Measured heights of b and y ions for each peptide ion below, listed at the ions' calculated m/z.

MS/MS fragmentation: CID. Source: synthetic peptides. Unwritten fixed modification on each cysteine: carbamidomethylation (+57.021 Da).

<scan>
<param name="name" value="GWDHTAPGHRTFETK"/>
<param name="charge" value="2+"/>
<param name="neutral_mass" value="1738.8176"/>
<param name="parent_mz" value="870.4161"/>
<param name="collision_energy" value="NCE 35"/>
<peak_list>
  <peak moz="248.160" y="1" assignment="y2+"/>
  <peak moz="359.135" y="4" assignment="b3+"/>
  <peak moz="377.203" y="2" assignment="y3+"/>
  <peak moz="496.194" y="9" assignment="b4+"/>
  <peak moz="524.271" y="4" assignment="y4+"/>
  <peak moz="536.780" y="3" assignment="y9++"/>
  <peak moz="558.260" y="2" assignment="b10++"/>
  <peak moz="572.299" y="1" assignment="y10++"/>
  <peak moz="597.242" y="17" assignment="b5+"/>
  <peak moz="622.823" y="7" assignment="y11++"/>
  <peak moz="625.319" y="7" assignment="y5+"/>
  <peak moz="668.279" y="39" assignment="b6+"/>
  <peak moz="682.318" y="47" assignment="b12++"/>
  <peak moz="691.352" y="80" assignment="y12++"/>
  <peak moz="746.839" y="41" assignment="b13++"/>
  <peak moz="748.866" y="13" assignment="y13++"/>
  <peak moz="765.331" y="1" assignment="b7+"/>
  <peak moz="781.420" y="11" assignment="y6+"/>
  <peak moz="797.363" y="32" assignment="b14++"/>
  <peak moz="822.353" y="4" assignment="b8+"/>
  <peak moz="841.905" y="3" assignment="y14++"/>
  <peak moz="918.479" y="5" assignment="y7+"/>
  <peak moz="959.412" y="4" assignment="b9+"/>
  <peak moz="975.501" y="5" assignment="y8+"/>
  <peak moz="1072.553" y="100" assignment="y9+"/>
  <peak moz="1115.513" y="7" assignment="b10+"/>
  <peak moz="1143.591" y="33" assignment="y10+"/>
  <peak moz="1216.561" y="2" assignment="b11+"/>
  <peak moz="1244.638" y="14" assignment="y11+"/>
  <peak moz="1363.629" y="4" assignment="b12+"/>
  <peak moz="1381.697" y="1" assignment="y12+"/>
  <peak moz="1492.672" y="7" assignment="b13+"/>
</peak_list>
</scan>

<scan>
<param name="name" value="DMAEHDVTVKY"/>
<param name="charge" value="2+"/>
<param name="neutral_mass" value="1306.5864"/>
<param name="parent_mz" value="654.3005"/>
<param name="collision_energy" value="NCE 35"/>
<peak_list>
  <peak moz="310.176" y="43" assignment="y2+"/>
  <peak moz="350.124" y="43" assignment="b6++"/>
  <peak moz="510.292" y="14" assignment="y4+"/>
  <peak moz="531.267" y="57" assignment="y9++"/>
  <peak moz="584.213" y="14" assignment="b5+"/>
  <peak moz="596.787" y="57" assignment="y10++"/>
  <peak moz="609.361" y="29" assignment="y5+"/>
  <peak moz="699.240" y="29" assignment="b6+"/>
  <peak moz="798.309" y="43" assignment="b7+"/>
  <peak moz="861.446" y="43" assignment="y7+"/>
  <peak moz="899.356" y="29" assignment="b8+"/>
  <peak moz="990.489" y="14" assignment="y8+"/>
  <peak moz="998.425" y="100" assignment="b9+"/>
  <peak moz="1061.526" y="14" assignment="y9+"/>
</peak_list>
</scan>

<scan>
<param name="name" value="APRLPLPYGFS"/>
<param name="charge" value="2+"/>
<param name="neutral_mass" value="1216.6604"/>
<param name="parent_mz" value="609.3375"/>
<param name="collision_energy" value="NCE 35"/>
<peak_list>
  <peak moz="253.118" y="2" assignment="y2+"/>
  <peak moz="325.198" y="1" assignment="b3+"/>
  <peak moz="373.240" y="1" assignment="b7++"/>
  <peak moz="438.282" y="4" assignment="b4+"/>
  <peak moz="454.771" y="3" assignment="b8++"/>
  <peak moz="473.203" y="1" assignment="y4+"/>
  <peak moz="483.282" y="9" assignment="b9++"/>
  <peak moz="556.816" y="100" assignment="b10++"/>
  <peak moz="570.256" y="37" assignment="y5+"/>
  <peak moz="573.819" y="3" assignment="y10++"/>
  <peak moz="648.419" y="42" assignment="b6+"/>
  <peak moz="745.472" y="2" assignment="b7+"/>
  <peak moz="780.393" y="3" assignment="y7+"/>
  <peak moz="893.477" y="1" assignment="y8+"/>
  <peak moz="908.535" y="8" assignment="b8+"/>
  <peak moz="965.557" y="7" assignment="b9+"/>
</peak_list>
</scan>

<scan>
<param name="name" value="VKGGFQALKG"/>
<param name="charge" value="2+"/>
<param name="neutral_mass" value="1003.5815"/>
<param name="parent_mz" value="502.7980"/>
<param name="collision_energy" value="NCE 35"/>
<peak_list>
  <peak moz="204.134" y="5" assignment="y2+"/>
  <peak moz="228.171" y="11" assignment="b2+"/>
  <peak moz="317.218" y="3" assignment="y3+"/>
  <peak moz="388.255" y="4" assignment="y4+"/>
  <peak moz="453.264" y="40" assignment="y9++"/>
  <peak moz="465.282" y="6" assignment="b9++"/>
  <peak moz="489.282" y="3" assignment="b5+"/>
  <peak moz="516.314" y="2" assignment="y5+"/>
  <peak moz="617.341" y="3" assignment="b6+"/>
  <peak moz="663.382" y="2" assignment="y6+"/>
  <peak moz="688.378" y="5" assignment="b7+"/>
  <peak moz="720.404" y="5" assignment="y7+"/>
  <peak moz="777.425" y="100" assignment="y8+"/>
  <peak moz="801.462" y="34" assignment="b8+"/>
  <peak moz="905.520" y="1" assignment="y9+"/>
</peak_list>
</scan>

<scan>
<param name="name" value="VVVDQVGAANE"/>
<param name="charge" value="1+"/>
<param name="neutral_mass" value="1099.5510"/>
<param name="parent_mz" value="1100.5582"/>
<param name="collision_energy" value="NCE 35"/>
<peak_list>
  <peak moz="461.199" y="1" assignment="y5+"/>
  <peak moz="541.298" y="15" assignment="b5+"/>
  <peak moz="560.267" y="10" assignment="y6+"/>
  <peak moz="640.366" y="36" assignment="b6+"/>
  <peak moz="688.326" y="10" assignment="y7+"/>
  <peak moz="697.388" y="7" assignment="b7+"/>
  <peak moz="768.425" y="48" assignment="b8+"/>
  <peak moz="803.353" y="11" assignment="y8+"/>
  <peak moz="839.462" y="100" assignment="b9+"/>
  <peak moz="902.421" y="8" assignment="y9+"/>
  <peak moz="953.505" y="88" assignment="b10+"/>
  <peak moz="1001.490" y="2" assignment="y10+"/>
</peak_list>
</scan>

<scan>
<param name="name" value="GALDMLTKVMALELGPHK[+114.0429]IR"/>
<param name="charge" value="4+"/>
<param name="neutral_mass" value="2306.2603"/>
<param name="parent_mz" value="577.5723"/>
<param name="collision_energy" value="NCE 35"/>
<peak_list>
  <peak moz="242.150" y="1" assignment="b3+"/>
  <peak moz="357.177" y="2" assignment="b4+"/>
  <peak moz="382.730" y="1" assignment="y5++"/>
  <peak moz="392.900" y="2" assignment="y9+++"/>
  <peak moz="411.241" y="6" assignment="y6++"/>
  <peak moz="415.726" y="9" assignment="b8++"/>
  <peak moz="416.579" y="3" assignment="y10+++"/>
  <peak moz="460.259" y="14" assignment="y11+++"/>
  <peak moz="465.260" y="7" assignment="b9++"/>
  <peak moz="467.783" y="8" assignment="y7++"/>
  <peak moz="488.217" y="3" assignment="b5+"/>
  <peak moz="493.282" y="3" assignment="y12+++"/>
  <peak moz="530.780" y="8" assignment="b10++"/>
  <peak moz="532.304" y="12" assignment="y8++"/>
  <peak moz="535.980" y="5" assignment="y13+++"/>
  <peak moz="566.299" y="4" assignment="b11++"/>
  <peak moz="569.663" y="7" assignment="y14+++"/>
  <peak moz="588.846" y="10" assignment="y9++"/>
  <peak moz="601.301" y="2" assignment="b6+"/>
  <peak moz="607.357" y="12" assignment="y15+++"/>
  <peak moz="622.841" y="2" assignment="b12++"/>
  <peak moz="624.365" y="31" assignment="y10++"/>
  <peak moz="651.038" y="6" assignment="y16+++"/>
  <peak moz="689.885" y="100" assignment="y11++"/>
  <peak moz="702.349" y="4" assignment="b7+"/>
  <peak moz="727.075" y="72" assignment="y18+++"/>
  <peak moz="739.419" y="7" assignment="y12++"/>
  <peak moz="743.904" y="1" assignment="b14++"/>
  <peak moz="830.444" y="6" assignment="b8+"/>
  <peak moz="929.512" y="7" assignment="b9+"/>
</peak_list>
</scan>

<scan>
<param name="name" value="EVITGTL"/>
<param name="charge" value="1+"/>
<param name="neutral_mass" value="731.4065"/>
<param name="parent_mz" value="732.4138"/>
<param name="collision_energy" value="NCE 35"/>
<peak_list>
  <peak moz="229.118" y="4" assignment="b2+"/>
  <peak moz="233.150" y="4" assignment="y2+"/>
  <peak moz="342.202" y="5" assignment="b3+"/>
  <peak moz="391.219" y="50" assignment="y4+"/>
  <peak moz="443.250" y="23" assignment="b4+"/>
  <peak moz="500.271" y="24" assignment="b5+"/>
  <peak moz="504.303" y="38" assignment="y5+"/>
  <peak moz="601.319" y="100" assignment="b6+"/>
  <peak moz="603.371" y="2" assignment="y6+"/>
</peak_list>
</scan>